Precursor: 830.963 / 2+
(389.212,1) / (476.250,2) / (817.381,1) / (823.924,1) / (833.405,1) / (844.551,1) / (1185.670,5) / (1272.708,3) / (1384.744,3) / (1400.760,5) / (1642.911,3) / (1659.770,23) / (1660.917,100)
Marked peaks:
y_6	844.551
y_9 +PED	1185.670
y_10 +S	1272.708
y_11 +Q	1400.760
b_3 +FIQ	389.212
b_4 +S	476.250
b_7 +PED	817.381
precursor	1660.917
Leading candidate: FIQSPEDLEK(hib)LKK (very weak, 20%); or FIQSPEDLEKLK(hib)K (very weak, 20%); or other (weak, 60%)
The peaks do not settle the modification site.
Observed mass: 1659.911 Da

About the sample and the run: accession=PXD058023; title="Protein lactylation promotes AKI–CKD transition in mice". In terms of species, the sample is from Mus musculus. Sample conditions: material: kidney. Protein cleavage by trypsin. Instrument of acquisition: timsTOF Pro. Fragments with a clear isotope pattern were recalculated as singly charged ions.